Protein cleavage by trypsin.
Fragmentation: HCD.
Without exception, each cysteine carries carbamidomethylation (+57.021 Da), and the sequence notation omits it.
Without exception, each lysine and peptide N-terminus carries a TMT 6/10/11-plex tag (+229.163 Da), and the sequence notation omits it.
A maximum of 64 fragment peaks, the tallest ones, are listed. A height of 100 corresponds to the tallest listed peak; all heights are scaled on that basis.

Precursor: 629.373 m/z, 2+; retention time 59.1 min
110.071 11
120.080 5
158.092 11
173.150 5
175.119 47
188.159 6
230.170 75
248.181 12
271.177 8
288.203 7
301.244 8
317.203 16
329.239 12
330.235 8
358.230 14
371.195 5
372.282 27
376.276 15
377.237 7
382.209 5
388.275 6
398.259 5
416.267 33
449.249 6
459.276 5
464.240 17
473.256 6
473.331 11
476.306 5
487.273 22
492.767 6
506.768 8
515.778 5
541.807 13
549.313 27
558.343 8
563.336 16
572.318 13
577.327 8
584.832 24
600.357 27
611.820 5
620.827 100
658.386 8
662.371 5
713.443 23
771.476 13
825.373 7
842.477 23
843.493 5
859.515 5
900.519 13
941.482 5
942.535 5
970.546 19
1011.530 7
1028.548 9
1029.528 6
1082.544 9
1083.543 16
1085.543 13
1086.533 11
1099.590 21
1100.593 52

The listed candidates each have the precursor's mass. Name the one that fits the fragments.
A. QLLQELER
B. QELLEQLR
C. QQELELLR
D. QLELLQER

It's B: QELLEQLR.

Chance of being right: 0.99
Peak identities:
158.092 → y1-NH3
175.119 → y1
230.170 → intact tag
271.177 → y2-NH3
288.203 → y2
330.235 → a1
358.230 → b1
371.195 → int. LEQ
377.237 → y6-H2O++
416.267 → y3
459.276 → a2
487.273 → b2
600.357 → b3
658.386 → y5
713.443 → b4
771.476 → y6
842.477 → b5
900.519 → y7
970.546 → b6